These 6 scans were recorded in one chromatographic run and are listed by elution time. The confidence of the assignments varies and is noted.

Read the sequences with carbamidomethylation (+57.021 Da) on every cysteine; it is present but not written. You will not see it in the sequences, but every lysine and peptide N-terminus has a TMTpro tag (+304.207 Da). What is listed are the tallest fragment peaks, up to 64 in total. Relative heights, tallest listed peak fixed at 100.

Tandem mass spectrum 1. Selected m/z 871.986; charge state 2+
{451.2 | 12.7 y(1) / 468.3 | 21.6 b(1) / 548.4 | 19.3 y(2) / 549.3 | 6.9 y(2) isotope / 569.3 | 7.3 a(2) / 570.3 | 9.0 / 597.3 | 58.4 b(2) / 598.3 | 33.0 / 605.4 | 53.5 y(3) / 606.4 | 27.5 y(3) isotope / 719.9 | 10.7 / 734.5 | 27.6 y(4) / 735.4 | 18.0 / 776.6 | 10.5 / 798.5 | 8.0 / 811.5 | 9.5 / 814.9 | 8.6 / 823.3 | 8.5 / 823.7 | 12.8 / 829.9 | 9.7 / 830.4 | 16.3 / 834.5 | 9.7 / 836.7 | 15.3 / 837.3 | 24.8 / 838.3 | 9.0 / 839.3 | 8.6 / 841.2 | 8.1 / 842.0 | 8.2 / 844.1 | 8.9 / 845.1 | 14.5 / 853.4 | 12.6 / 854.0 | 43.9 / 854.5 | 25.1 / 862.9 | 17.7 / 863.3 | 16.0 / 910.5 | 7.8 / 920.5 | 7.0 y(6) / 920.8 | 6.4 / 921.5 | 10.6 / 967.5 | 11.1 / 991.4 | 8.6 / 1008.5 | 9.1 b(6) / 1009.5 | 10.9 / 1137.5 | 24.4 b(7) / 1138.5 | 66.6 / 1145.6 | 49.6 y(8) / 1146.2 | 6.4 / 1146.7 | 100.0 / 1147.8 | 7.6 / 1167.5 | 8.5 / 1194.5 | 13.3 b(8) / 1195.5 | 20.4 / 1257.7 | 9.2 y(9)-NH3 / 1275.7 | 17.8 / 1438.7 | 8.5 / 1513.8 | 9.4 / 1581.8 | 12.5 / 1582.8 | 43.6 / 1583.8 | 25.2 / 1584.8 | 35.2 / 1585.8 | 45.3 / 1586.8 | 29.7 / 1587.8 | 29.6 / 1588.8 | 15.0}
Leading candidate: YEPQSVEGPK isolated at M+1
Reliability: 80%
Other possibilities: YEPQ[Deamidated]SVEGPK 20%
The extra dalton could be deamidation or an isotope peak.

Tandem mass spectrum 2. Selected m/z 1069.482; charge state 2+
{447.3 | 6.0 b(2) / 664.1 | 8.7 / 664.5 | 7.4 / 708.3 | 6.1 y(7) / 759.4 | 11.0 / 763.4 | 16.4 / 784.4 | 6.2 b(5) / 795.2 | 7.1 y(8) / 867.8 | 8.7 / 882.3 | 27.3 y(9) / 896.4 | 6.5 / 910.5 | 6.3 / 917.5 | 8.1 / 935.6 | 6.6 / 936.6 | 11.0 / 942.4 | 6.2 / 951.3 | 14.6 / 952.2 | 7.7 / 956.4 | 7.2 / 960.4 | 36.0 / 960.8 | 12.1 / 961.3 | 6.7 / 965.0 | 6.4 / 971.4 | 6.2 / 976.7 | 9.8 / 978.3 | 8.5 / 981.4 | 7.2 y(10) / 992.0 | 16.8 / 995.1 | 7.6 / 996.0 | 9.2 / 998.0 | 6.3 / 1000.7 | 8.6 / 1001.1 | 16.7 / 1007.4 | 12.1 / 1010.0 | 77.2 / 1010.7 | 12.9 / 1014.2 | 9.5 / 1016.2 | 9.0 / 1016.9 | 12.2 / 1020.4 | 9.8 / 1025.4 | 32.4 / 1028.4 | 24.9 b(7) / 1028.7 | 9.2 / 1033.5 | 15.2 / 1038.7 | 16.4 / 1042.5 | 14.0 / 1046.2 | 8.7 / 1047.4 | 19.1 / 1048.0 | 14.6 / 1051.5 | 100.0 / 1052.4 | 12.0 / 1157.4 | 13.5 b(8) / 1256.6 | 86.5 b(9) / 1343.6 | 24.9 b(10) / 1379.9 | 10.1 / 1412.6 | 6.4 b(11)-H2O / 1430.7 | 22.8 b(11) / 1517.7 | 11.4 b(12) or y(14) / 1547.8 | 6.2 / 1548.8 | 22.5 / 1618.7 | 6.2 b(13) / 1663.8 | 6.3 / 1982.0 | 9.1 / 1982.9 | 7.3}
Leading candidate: AASSYDEEVSSSTDGEVT
Reliability: 99%
Formula: C81[13C]7H137N19[15N]2O40
Theoretical neutral mass: 2136.9507 Da
Explained intensity: 26%
Protein: N-Acetyl-D-glucosamine ABC transport system, sugar-binding protein (KY5_5558c, A0A291QGC8)
Residues: 434-451
Protein's organism: Streptomyces formicae

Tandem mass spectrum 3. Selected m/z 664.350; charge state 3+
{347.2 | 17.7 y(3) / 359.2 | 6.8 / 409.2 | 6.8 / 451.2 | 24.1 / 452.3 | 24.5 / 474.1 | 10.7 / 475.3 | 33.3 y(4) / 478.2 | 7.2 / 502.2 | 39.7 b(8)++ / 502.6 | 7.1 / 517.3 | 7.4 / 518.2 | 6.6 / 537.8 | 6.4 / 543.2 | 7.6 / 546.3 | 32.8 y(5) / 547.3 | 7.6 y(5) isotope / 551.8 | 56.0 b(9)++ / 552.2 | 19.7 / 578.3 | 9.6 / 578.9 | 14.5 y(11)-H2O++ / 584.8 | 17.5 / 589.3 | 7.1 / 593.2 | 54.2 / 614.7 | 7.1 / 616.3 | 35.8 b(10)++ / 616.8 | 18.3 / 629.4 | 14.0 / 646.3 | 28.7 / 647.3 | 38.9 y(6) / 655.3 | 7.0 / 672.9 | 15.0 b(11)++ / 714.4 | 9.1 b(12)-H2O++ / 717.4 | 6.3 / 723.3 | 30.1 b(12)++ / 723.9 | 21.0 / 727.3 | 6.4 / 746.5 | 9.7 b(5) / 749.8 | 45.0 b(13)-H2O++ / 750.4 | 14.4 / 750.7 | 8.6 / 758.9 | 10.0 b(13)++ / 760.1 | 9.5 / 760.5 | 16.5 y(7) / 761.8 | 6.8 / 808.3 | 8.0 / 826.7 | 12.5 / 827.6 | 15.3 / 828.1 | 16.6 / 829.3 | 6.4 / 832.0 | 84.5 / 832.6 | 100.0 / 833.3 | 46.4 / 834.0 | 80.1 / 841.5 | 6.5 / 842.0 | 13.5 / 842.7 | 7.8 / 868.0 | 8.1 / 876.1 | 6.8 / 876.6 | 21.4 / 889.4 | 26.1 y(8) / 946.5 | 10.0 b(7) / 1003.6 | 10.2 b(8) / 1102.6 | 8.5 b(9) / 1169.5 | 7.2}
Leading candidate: VVGADAEGVEITAQN[Deamidated]GR
Reliability: 80%

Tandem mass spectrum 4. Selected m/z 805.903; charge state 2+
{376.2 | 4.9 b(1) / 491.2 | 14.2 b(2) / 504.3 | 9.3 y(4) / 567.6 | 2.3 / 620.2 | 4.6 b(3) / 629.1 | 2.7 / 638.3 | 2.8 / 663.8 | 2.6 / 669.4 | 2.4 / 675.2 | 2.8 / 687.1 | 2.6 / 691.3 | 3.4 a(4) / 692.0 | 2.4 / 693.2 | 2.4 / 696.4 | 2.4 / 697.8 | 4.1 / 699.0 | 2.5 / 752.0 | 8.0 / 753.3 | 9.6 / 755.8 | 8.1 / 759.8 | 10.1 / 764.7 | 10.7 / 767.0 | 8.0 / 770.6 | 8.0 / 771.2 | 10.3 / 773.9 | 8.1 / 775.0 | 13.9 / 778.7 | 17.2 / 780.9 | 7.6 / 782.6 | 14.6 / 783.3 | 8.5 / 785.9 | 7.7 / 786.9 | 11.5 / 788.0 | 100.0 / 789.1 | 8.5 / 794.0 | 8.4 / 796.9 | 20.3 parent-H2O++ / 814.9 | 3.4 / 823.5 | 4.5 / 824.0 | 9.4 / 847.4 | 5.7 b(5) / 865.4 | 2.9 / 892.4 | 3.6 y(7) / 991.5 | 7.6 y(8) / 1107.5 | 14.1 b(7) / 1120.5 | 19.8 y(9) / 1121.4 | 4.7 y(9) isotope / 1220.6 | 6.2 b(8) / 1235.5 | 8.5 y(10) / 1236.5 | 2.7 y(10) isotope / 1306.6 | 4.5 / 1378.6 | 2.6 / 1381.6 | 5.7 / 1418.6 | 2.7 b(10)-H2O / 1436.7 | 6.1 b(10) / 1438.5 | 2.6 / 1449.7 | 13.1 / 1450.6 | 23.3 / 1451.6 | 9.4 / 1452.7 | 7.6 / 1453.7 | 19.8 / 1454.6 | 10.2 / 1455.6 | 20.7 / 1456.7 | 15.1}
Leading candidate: ADEVQMELSER
Reliability: 99%
Formula: C60[13C]7H112N16[15N]2O25S
Theoretical neutral mass: 1609.7942 Da
Explained intensity: 23%
Protein: Putative heat shock protein (KY5_7554, A0A291QLZ7)
Residues: 76-86
Protein's organism: Streptomyces formicae

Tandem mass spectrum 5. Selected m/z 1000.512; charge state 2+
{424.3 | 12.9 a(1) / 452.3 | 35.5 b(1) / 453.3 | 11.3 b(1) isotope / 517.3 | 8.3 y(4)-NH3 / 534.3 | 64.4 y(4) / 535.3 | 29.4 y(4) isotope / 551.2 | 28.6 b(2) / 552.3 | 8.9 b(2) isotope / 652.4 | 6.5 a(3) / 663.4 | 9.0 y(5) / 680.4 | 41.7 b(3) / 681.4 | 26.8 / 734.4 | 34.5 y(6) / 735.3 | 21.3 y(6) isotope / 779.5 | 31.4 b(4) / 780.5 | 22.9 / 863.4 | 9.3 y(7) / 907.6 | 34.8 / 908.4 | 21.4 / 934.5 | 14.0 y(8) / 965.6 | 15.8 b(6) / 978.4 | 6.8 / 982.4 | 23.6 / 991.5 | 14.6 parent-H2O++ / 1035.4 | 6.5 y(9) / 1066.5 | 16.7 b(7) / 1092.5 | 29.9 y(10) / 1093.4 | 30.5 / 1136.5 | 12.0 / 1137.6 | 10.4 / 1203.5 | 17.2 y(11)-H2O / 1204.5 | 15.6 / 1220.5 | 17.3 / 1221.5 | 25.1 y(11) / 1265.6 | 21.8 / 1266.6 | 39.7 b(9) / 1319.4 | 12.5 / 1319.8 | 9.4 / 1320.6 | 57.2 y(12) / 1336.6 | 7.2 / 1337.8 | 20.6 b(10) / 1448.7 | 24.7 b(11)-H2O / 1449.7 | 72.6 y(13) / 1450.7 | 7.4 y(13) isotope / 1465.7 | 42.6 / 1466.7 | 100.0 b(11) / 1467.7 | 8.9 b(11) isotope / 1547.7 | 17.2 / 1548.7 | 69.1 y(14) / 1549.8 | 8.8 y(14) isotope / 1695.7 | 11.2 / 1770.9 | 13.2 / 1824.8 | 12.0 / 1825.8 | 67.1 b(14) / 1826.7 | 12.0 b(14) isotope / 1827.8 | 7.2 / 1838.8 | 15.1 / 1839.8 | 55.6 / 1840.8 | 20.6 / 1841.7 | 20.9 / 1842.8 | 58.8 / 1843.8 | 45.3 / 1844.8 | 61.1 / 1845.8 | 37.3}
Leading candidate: FVEVQ[Deamidated]GTAEAEPFDR
Reliability: 80%
Other possibilities: FVEVQGTAEAEPFDR isolated at M+1 10%
The extra dalton could be deamidation or an isotope peak.
Protein: Ribonuclease PH (rph, A0A291Q8N0)
Residues: 203-217
Protein's organism: Streptomyces formicae

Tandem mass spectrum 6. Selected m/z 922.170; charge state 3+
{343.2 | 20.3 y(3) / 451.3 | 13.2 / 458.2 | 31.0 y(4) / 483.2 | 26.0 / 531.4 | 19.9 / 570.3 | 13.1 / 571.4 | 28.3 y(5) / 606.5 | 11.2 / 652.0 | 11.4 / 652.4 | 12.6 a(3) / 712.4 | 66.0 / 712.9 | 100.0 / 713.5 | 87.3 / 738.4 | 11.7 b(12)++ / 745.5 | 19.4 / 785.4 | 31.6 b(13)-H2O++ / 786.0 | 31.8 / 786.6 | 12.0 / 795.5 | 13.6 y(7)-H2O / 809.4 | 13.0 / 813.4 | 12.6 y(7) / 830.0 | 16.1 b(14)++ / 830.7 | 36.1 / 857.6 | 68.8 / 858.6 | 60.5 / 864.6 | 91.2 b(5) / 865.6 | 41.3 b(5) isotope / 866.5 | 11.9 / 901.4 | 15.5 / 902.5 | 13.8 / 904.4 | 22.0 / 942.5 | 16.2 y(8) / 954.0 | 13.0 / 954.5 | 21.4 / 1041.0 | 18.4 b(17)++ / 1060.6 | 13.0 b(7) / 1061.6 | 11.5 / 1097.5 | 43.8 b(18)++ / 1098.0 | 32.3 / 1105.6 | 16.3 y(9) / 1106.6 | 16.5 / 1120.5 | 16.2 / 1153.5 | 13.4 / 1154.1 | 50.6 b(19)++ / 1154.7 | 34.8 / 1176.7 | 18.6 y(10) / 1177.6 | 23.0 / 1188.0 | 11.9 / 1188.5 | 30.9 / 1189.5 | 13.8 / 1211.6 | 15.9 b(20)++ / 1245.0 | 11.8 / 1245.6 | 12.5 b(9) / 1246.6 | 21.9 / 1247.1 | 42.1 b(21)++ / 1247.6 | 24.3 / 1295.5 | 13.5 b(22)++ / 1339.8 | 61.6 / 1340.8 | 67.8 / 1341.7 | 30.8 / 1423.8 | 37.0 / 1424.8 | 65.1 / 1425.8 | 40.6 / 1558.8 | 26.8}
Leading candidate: FIDALPVGQGATLAYEELLDAPR isolated at M+1
Reliability: 45%
Other possibilities: FIDALPVGQ[Deamidated]GATLAYEELLDAPR 45%
The extra dalton could be deamidation or an isotope peak.
Protein: Sulfotransferase (KY5_0676, A0A291Q2K0)
Residues: 260-282
Protein's organism: Streptomyces formicae

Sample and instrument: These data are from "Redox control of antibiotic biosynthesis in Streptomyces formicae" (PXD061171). The biological material was derived from Streptomyces formicae. Conditions of this sample: material: whole-cell biomass; medium: SFM agar; time: 5 days growth. Enzyme used for proteolysis: trypsin. Precursors were fragmented using CID; instrument: Orbitrap Eclipse. MS2 resolution: low (0.5 m/z tolerance).